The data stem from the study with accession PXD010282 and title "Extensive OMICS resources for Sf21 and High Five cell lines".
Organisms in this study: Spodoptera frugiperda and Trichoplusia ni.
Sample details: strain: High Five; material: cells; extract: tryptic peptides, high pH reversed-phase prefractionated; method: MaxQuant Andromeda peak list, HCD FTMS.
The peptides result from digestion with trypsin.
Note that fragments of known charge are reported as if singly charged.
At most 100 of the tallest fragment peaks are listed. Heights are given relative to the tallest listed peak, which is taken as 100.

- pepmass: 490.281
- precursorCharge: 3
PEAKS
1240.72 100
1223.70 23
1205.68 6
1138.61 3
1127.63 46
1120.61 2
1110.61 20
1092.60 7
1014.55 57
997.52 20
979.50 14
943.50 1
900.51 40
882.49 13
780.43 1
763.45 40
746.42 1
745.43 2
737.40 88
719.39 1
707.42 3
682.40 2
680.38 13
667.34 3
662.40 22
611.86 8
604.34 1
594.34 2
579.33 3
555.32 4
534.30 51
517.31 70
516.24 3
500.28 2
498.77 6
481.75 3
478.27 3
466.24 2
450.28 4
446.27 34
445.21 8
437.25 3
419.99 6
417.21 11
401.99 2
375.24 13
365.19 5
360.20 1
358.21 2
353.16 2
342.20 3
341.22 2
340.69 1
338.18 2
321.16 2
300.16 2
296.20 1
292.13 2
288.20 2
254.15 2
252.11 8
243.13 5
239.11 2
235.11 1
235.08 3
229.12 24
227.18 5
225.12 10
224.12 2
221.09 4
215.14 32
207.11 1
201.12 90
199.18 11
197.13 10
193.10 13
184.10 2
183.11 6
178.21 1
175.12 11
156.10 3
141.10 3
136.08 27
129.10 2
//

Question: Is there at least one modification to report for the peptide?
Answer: No, none to report.

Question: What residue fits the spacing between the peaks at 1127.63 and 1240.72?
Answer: gap=113.09; residue=leucine or isoleucine (L/I); residue mass=113.08

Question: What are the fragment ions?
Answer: imm Y = 136.08 | y1 = 175.12 | int PV = 197.13 | int LL-CO = 199.18 | a2 = 201.12 | int NH-CO = 224.12 | int LL = 227.18 | b2 = 229.12 | int HT = 239.11 | int NH = 252.11 | y2-NH3 = 321.16 | y2 = 338.18 | int LIN = 341.22 | b3 = 342.20 | int NHT = 353.16 | int INH = 365.19 | y3 = 437.25 | int INHT = 466.24 | int LINH = 478.27 | y8-H2O++ = 498.77 | y4 = 534.30 | y9-H2O++ = 555.32 | y10-H2O++ = 611.86 | y5 = 662.40 | y6-H2O = 745.43 | y6-NH3 = 746.42 | y6 = 763.45 | y7-H2O = 882.49 | y7 = 900.51 | y8-NH3 = 997.52 | y8 = 1014.55 | y9-NH3 = 1110.61 | y9 = 1127.63 | y10-NH3 = 1223.70 | y10 = 1240.72

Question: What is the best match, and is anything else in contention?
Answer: DLLINHTKPVYR
Chance of being right: 0.99
Alternatives: none